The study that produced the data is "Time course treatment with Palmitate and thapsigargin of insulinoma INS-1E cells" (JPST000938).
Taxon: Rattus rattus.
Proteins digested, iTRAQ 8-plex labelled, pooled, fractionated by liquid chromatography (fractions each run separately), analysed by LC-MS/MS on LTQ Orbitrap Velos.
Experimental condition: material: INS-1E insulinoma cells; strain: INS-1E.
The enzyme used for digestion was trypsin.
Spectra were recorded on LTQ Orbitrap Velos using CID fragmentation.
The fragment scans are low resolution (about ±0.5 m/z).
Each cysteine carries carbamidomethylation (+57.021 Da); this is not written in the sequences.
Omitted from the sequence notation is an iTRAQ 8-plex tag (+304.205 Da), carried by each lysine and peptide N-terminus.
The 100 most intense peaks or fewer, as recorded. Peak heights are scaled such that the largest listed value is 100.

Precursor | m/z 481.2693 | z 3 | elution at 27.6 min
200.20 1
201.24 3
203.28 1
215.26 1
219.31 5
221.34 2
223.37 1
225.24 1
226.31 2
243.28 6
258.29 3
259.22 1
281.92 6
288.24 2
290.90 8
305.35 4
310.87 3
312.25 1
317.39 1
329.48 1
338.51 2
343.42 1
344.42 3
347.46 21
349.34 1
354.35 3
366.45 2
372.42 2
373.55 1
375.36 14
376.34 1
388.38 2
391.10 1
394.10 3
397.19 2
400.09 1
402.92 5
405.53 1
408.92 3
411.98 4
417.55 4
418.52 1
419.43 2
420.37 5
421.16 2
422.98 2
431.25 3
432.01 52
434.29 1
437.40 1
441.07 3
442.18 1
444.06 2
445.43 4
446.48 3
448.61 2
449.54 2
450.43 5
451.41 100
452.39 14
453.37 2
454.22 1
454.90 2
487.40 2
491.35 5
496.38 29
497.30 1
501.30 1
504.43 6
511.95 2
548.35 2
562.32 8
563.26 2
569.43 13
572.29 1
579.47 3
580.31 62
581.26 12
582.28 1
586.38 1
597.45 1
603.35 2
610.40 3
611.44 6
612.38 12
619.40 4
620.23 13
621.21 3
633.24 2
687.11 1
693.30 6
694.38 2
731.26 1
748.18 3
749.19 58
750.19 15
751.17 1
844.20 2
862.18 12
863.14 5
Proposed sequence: DAEELEK, probability 99%
Modified residues: only the fixed ones
Error: -4.2 ppm
Explained intensity: 67%
Peaks accounted for: 451.41 -> y1, 580.31 -> y2, 749.19 -> b4, 432.01 -> b5^2, 496.38 -> b6^2, 347.46 -> y3^2, 750.19 -> b4 isotope, 452.39 -> y1 isotope, 375.36 -> b4^2, 620.23 -> b3, 862.18 -> b5, 581.26 -> y2 isotope, 562.32 -> y2-H2O, 693.30 -> y3, 491.35 -> b2, 863.14 -> b5 isotope, 621.21 -> b3 isotope, 563.26 -> y2-H2O isotope, 694.38 -> y3 isotope